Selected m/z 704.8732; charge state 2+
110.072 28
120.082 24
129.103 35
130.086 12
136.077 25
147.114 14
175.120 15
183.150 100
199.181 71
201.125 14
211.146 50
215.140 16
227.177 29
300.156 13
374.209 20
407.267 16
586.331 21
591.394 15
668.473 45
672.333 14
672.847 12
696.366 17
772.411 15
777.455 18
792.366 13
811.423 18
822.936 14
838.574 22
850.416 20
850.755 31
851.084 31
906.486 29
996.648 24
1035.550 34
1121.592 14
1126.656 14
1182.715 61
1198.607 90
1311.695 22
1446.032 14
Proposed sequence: PLYEEADLALFK (0.99)
Formula: C67H101N13O20 | Theoretical neutral mass: 1407.7286 Da | Precursor error: +2.3 ppm | Intensity explained: 46% | Backbone bonds with an ion: 7 of 11 | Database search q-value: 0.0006 | Source protein: M18 family aminopeptidase (SAMN02745219_00808, A0A1M6D3I5) | Observed mass: 1407.732 Da | Residues the ladder does not order: A6-D7, L8-A9, L10-F11
Fragment matches: 147.114 [y1 +K] | 407.267 [y3 +LF] | 591.394 [y5 +LA] | 777.455 [y7 +AD] | 1035.550 [y9 +EE] | 1198.607 [y10 +Y] | 1311.695 [y11 +L] | 211.146 [b2 +PL] | 374.209 [b3 +Y] | 129.103 [y1-H2O] | 130.086 [y1-NH3] | 183.150 [a2] | 696.366 [precursor-NH3²⁺] | 300.156 [internal-ADL] | 120.082 [immonium F] | 136.077 [immonium Y]

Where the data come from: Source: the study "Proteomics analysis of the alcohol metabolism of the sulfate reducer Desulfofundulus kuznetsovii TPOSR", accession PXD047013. Source species: Desulfofundulus sp. TPOSR. Conditions of this sample: strain: TPOSR (DSM 110707); genome: GCF_011393055.1; material: cells; treatment: lactate (20 mM) as electron donor; time: mid-exponential phase. Peptides were produced with trypsin as the protease. Which instrument and fragmentation? Orbitrap Exploris 480 and HCD.